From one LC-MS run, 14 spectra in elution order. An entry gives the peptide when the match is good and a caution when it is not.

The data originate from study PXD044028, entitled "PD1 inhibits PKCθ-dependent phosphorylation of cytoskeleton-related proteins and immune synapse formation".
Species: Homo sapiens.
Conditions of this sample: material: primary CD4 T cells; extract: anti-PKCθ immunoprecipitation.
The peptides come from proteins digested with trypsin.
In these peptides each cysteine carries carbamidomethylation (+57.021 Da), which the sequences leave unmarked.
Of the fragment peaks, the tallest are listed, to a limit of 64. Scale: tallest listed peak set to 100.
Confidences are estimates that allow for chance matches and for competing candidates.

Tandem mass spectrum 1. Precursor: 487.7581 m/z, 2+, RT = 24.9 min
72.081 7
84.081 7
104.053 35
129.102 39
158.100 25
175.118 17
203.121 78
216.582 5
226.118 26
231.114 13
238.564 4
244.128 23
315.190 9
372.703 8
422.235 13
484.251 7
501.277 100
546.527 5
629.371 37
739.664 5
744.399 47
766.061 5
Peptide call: MVDKPTQR
Posterior probability: 99%
PTMs: none; Source protein: Granulysin (GNLY, P22749); Measured neutral mass: 973.502 Da
Interpreted peaks: imm(V) 72.081 | imm(K-NH3) 84.081 | imm(M) 104.053 | y1 175.118 | a2 203.121 | b2 231.114 | internal DK 244.128 | y5²⁺ 315.190 | y6²⁺ 372.703 | y7²⁺ 422.235 | y4-NH3 484.251 | y4 501.277 | y5 629.371 | y6 744.399

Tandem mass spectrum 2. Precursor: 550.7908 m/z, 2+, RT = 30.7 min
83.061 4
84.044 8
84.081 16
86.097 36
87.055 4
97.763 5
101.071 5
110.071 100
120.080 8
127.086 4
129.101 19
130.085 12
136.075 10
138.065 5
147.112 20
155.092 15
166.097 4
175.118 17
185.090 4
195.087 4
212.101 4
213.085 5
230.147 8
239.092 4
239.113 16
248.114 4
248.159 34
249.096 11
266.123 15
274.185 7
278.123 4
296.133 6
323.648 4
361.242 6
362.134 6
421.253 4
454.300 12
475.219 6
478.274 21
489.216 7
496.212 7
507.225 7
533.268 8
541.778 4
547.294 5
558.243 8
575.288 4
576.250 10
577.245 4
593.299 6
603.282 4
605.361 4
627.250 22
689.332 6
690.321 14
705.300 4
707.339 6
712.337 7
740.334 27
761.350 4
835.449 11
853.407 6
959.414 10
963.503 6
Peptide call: HQTEMIITK
Posterior probability: 99%
PTMs: none; Measured neutral mass: 1099.567 Da
Interpreted peaks: imm(E-H2O) 84.044 | imm(K-NH3) 84.081 | imm(L/I) 86.097 | imm(Q) 101.071 | imm(H) 110.071 | y1-H2O 129.101 | y1-NH3 130.085 | y1 147.112 | y2-H2O 230.147 | b2-H2O 248.114 | y2 248.159 | b2-NH3 249.096 | b2 266.123 | y3 361.242 | internal TEM 362.134 | internal TEMI 475.219 | b4 496.212 | p-H2O²⁺ 541.778 | y5 605.361 | b5 627.250 | a6 712.337 | b6 740.334 | y7 835.449 | y8 963.503

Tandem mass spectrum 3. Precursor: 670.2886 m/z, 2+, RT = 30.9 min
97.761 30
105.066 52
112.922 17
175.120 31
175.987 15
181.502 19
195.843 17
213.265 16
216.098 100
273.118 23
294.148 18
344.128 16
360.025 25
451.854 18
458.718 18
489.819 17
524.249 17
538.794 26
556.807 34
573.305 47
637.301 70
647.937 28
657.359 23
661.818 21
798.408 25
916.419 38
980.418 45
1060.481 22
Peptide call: SQGSPMDPM(+15.99)VM(+15.99)K
Posterior probability: 90%
PTMs: oxidation on M9 and oxidation on M11; Source protein: AT-rich interactive domain-containing protein 1B (ARID1B, Q8NFD5); Measured neutral mass: 1338.563 Da
Interpreted peaks: b2 216.098 | b3 273.118 | y2 294.148 | internal PMD 344.128 | y5-CH4SO 573.305 | y5 637.301 | y8-CH4SO 916.419 | y8 980.418 | y10-CH4SO 1060.481

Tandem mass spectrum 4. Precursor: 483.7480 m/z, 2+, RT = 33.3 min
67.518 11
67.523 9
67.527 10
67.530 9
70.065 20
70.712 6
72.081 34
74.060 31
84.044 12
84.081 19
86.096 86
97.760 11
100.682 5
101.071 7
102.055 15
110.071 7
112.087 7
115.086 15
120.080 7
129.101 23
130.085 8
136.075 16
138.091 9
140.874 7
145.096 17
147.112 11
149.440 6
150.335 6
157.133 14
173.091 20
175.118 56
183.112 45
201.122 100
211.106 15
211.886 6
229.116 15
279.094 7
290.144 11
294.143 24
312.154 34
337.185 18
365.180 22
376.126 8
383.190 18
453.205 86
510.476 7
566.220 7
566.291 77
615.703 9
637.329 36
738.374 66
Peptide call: EVTAIYDR
Posterior probability: 99%
PTMs: none; Source protein: Pre-mRNA-processing factor 39 (PRPF39, Q86UA1); Measured neutral mass: 965.481 Da
Interpreted peaks: imm(V) 72.081 | imm(T) 74.060 | imm(E-H2O) 84.044 | imm(L/I) 86.096 | a1 102.055 | imm(R-NH3) 112.087 | imm(Y) 136.075 | internal TA-CO 145.096 | internal TA 173.091 | y1 175.118 | a2 201.122 | b2-H2O 211.106 | b2 229.116 | internal YD 279.094 | y2 290.144 | b3-H2O 312.154 | b4-H2O 383.190 | y3 453.205 | y4 566.291 | y5 637.329 | y6 738.374

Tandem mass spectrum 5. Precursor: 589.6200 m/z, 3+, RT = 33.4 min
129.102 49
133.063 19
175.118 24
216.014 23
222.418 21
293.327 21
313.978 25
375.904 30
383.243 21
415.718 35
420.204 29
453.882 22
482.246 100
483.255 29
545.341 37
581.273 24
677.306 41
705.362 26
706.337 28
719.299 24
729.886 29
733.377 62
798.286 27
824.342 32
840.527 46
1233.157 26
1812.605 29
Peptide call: RGGPGGPPGPLM(+15.99)EQMGGR
Posterior probability: 90%
PTMs: oxidation on M12; Source protein: RNA-binding protein EWS (EWSR1, Q01844); Measured neutral mass: 1765.838 Da
Interpreted peaks: y1 175.118 | b10²⁺ 415.718 | y4 420.204 | b6 482.246 | y6 677.306 | b9 733.377 | y7 824.342

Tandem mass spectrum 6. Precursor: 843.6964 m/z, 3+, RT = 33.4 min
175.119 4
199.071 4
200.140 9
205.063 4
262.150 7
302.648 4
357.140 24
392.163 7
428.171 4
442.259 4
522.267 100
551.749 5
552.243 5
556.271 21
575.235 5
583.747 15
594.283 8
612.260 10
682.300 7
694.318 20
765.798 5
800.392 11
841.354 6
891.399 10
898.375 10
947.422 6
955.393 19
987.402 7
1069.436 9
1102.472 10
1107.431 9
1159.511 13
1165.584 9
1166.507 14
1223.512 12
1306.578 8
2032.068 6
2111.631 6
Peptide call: KAPGSDPFM(+15.99)SSGQGPNGGM(+15.99)GDPYSR
Posterior probability: 99%
PTMs: oxidation on M9 and oxidation on M19; Source protein: AT-rich interactive domain-containing protein 1A (ARID1A, O14497); Measured neutral mass: 2528.067 Da
Interpreted peaks: y1 175.119 | b2 200.140 | internal GM(+15.99) 205.063 | y2 262.150 | internal PGSD 357.140 | internal PFM(+15.99) 392.163 | y4 522.267 | y11-CH4SO²⁺ 551.749 | b11-H2O²⁺ 552.243 | b6 556.271 | y11-NH3²⁺ 575.235 | y11²⁺ 583.747 | y12²⁺ 612.260 | b14²⁺ 682.300 | y6 694.318 | b8 800.392 | y7 841.354 | y9-CH4SO 891.399 | y8 898.375 | b9 947.422 | y9 955.393 | y19²⁺ 987.402 | y10 1069.436 | y12-CH4SO 1159.511 | y11 1166.507 | y12 1223.512 | b13 1306.578

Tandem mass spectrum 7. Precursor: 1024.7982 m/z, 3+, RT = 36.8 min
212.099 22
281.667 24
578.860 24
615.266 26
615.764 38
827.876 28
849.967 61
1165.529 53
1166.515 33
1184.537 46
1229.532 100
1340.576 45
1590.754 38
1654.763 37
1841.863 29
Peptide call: GSTGWESPSVTSQNPTVQPGGEHM(+15.99)NSWAK
Posterior probability: 60%
Runners-up: other (confidence 40%)
Measured neutral mass: 3071.373 Da
Interpreted peaks: internal NP 212.099 | y11²⁺ 615.266 | y11²⁺ isotope 615.764 | y15²⁺ 827.876 | y11-CH4SO 1165.529 | y22²⁺ 1184.537 | y11 1229.532 | y12-NH3 1340.576 | y15-CH4SO 1590.754 | y15 1654.763

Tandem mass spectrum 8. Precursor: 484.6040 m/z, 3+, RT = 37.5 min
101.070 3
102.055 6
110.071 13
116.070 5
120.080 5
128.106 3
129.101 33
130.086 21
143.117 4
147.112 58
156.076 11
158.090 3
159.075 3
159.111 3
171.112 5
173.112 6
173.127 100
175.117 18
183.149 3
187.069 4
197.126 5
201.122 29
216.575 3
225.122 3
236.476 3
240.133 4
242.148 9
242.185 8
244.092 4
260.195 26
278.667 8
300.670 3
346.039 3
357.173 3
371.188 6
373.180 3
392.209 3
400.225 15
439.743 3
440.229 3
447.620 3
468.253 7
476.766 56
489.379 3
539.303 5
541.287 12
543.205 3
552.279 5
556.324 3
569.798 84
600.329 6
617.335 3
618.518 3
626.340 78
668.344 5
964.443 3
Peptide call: SLLGEGPLERPGAR
Posterior probability: 99%
PTMs: none; Source protein: Telomerase protein component 1 (TEP1, Q99973); Measured neutral mass: 1450.790 Da
Interpreted peaks: imm(E) 102.055 | internal LG-CO 143.117 | y1-NH3 158.090 | internal GE-CO 159.075 | internal LG 171.112 | a2 173.127 | y1 175.117 | internal GE 187.069 | b2 201.122 | internal GEG 244.092 | y5²⁺ 278.667 | internal LGEG 357.173 | y4 400.225 | y8-NH3²⁺ 439.743 | y9-NH3²⁺ 468.253 | y9²⁺ 476.766 | y5-NH3 539.303 | y10²⁺ 541.287 | y5 556.324 | y11²⁺ 569.798 | y12-H2O²⁺ 617.335 | y12²⁺ 626.340 | y6-NH3 668.344

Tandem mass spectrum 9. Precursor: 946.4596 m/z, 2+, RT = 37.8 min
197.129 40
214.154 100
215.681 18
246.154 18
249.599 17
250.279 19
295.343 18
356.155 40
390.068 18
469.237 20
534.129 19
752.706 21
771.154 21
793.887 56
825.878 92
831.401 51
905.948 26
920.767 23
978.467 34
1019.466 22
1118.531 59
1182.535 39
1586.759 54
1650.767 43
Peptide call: QIPSGNLGM(+15.99)FGNSGAAQAR
Posterior probability: 90%
PTMs: oxidation on M9; Source protein: Trinucleotide repeat-containing gene 6C protein (TNRC6C, Q9HCJ0); Measured neutral mass: 1890.905 Da
Interpreted peaks: a2 214.154 | y2 246.154 | internal PSGN 356.155 | internal PSGNL 469.237 | y17-CH4SO²⁺ 793.887 | y17²⁺ 825.878 | y9 831.401 | y10 978.467 | b11 1118.531 | y12 1182.535 | y17-CH4SO 1586.759 | y17 1650.767

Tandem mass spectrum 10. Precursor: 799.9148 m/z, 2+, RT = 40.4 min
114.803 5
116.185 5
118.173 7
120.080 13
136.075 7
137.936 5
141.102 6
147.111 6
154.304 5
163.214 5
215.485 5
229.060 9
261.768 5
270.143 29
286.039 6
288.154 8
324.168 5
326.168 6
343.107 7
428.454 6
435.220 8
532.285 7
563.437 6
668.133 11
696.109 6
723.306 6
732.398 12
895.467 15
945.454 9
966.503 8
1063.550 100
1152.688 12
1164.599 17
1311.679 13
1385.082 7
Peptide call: TSVFTPAYGSVTNVR
Posterior probability: 90%
PTMs: none; Measured neutral mass: 1597.815 Da
Interpreted peaks: imm(F) 120.080 | imm(Y) 136.075 | b3-H2O 270.143 | b3 288.154 | b4 435.220 | y10²⁺ 532.285 | y7 732.398 | y8 895.467 | y9 966.503 | y10 1063.550 | y11 1164.599 | y12 1311.679

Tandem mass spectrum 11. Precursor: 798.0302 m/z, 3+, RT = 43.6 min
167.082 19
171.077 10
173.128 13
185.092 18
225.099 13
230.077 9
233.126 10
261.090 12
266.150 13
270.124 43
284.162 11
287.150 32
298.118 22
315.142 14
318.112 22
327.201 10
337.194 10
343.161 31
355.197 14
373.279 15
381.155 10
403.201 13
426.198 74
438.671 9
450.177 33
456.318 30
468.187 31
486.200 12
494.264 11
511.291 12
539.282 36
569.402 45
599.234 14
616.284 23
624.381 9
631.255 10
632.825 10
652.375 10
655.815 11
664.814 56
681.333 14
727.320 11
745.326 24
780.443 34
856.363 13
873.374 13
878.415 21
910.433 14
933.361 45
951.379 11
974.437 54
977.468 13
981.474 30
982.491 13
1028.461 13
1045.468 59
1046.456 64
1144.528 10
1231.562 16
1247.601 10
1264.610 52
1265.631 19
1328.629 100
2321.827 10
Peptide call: QWTSMMEGLPSVATQEANM(+15.99)HK
Posterior probability: 99%
PTMs: oxidation on M19; Source protein: Trinucleotide repeat-containing gene 6B protein (TNRC6B, Q9UPQ9); Measured neutral mass: 2391.069 Da
Interpreted peaks: internal PS-H2O 167.082 | internal PS 185.092 | internal ME 261.090 | a2 287.150 | b2-NH3 298.118 | b2 315.142 | internal MEG 318.112 | internal GLPS 355.197 | b4-NH3 486.200 | y5 616.284 | y12-H2O²⁺ 655.815 | y12²⁺ 664.814 | y6-H2O 727.320 | y6 745.326 | y7-NH3 856.363 | y7 873.374 | y8-CH4SO 910.433 | b8-H2O 933.361 | b8 951.379 | y8 974.437 | y9-CH4SO 981.474 | y9-NH3 1028.461 | y9 1045.468 | b9-H2O 1046.456 | y10 1144.528 | y11 1231.562 | y12 1328.629

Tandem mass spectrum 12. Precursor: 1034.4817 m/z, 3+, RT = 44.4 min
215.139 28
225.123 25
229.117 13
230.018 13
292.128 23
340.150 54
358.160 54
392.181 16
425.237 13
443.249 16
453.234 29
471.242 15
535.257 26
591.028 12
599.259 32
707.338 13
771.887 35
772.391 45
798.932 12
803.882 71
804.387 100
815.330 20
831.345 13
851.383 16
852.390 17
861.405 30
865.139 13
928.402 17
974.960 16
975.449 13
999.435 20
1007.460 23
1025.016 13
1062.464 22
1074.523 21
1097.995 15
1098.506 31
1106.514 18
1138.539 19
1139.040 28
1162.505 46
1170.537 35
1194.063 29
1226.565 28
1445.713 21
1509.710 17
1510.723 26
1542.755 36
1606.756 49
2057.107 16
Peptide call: EIDLYQGAAQYENPPHIYALTDNM(+15.99)YR
Posterior probability: 90%
PTMs: oxidation on M24; Source protein: Unconventional myosin-If (MYO1F, O00160); Measured neutral mass: 3100.423 Da
Interpreted peaks: a2 215.139 | b2-H2O 225.123 | internal ID 229.117 | internal YQ 292.128 | b3-H2O 340.150 | b3 358.160 | internal DLY 392.181 | a4 443.249 | b4-H2O 453.234 | b4 471.242 | y4-CH4SO 535.257 | y4 599.259 | y13-CH4SO²⁺ 771.887 | y13-CH4SO²⁺ isotope 772.391 | y13²⁺ 803.882 | y13²⁺ isotope 804.387 | y6 815.330 | y14-NH3²⁺ 852.390 | y7 928.402 | y8 999.435 | y17-NH3²⁺ 1062.464 | y18-NH3²⁺ 1097.995 | y18-NH3²⁺ isotope 1098.506 | y18²⁺ 1106.514 | y20-CH4SO²⁺ 1138.539 | y20-CH4SO²⁺ isotope 1139.040 | y9 1162.505 | y20²⁺ 1170.537 | y12-CH4SO 1445.713 | y12 1509.710 | y12 isotope 1510.723 | y13-CH4SO 1542.755 | y13 1606.756

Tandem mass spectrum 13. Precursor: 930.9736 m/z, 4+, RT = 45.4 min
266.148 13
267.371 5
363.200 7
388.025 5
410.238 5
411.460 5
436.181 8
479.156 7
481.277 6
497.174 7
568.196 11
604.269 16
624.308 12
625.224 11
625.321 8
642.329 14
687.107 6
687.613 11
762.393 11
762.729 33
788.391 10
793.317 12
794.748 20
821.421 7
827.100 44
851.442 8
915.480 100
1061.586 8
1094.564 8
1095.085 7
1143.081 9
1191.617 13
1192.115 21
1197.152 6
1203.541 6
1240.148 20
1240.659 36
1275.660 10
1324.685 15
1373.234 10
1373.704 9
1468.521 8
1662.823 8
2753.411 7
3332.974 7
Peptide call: (+42.01)-M(+15.99)YSGAGPALAPPAPPPPIQGYAFKPPPRPDFGTSGR
Posterior probability: 90%
PTMs: acetylation on the N-terminus and oxidation on M1; Source protein: Protein argonaute-2 (AGO2, Q9UKV8); Measured neutral mass: 3719.865 Da
Interpreted peaks: internal APP 266.148 | internal PPAP 363.200 | b4-H2O 479.156 | b4 497.174 | y6 624.308 | b6 625.224 | y12²⁺ 642.329 | y21³⁺ 762.393 | b8 793.317 | y22³⁺ 794.748 | y23³⁺ 827.100 | y26³⁺ 915.480 | y20²⁺ 1094.564 | y21²⁺ 1143.081 | y22²⁺ 1191.617 | y22²⁺ isotope 1192.115 | y23²⁺ 1240.148 | y23²⁺ isotope 1240.659 | y24²⁺ 1275.660

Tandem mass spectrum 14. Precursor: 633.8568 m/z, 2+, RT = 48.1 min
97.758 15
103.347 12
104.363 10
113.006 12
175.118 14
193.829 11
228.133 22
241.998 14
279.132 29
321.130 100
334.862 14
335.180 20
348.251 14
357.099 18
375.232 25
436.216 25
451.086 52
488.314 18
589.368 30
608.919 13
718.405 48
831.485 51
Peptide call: KFISEIISSSR
Posterior probability: 90%
PTMs: none; Source protein: Protein spire homolog 1 (SPIRE1, Q08AE8); Measured neutral mass: 1265.699 Da
Interpreted peaks: y1 175.118 | y4 436.216 | b6 718.405 | b7 831.485